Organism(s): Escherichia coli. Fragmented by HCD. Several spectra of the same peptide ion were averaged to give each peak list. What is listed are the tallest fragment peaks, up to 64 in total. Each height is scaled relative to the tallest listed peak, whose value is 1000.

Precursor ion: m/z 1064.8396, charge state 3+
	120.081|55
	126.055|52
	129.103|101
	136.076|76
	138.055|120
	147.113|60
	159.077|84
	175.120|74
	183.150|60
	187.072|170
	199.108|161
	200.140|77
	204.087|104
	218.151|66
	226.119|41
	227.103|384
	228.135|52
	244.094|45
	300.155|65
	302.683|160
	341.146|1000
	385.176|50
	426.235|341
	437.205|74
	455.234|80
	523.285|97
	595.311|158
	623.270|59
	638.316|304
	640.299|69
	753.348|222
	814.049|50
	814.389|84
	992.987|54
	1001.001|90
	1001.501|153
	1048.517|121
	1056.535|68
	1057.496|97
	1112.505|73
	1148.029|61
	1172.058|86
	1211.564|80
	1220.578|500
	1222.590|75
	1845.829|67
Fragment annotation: {"147.113": "y(1)", "218.151": "y(2)", "638.316": "y(5)", "753.348": "y(6)", "814.389": "y(13)²⁺", "1845.829": "y(15)", "1172.058": "y(20)²⁺", "187.072": "b(2)", "300.155": "b(3)", "640.299": "b(6)", "1220.578": "b(22)²⁺", "129.103": "y(1)-H2O", "200.140": "y(2)-H2O", "623.270": "b(6)-NH3", "1148.029": "b(21)-NH3²⁺", "1211.564": "b(22)-H2O²⁺", "159.077": "a(2)", "341.146": "PEN internal", "595.311": "PPLTAD internal", "120.081": "imm(F)", "136.076": "imm(Y)"}
Peptide: DAIPENLPPLTADFAEDKDVC[Carbamidomethyl]KN[Deamidated]YQEAK - good
Mods: carbamidomethylation on C21 and deamidation on N23
Bond coverage: 10 of 27
Order taken from the database: D1-A2, P4-N6, L7-P8, P9-D13, F14-A15, E16-K22, Y24-E26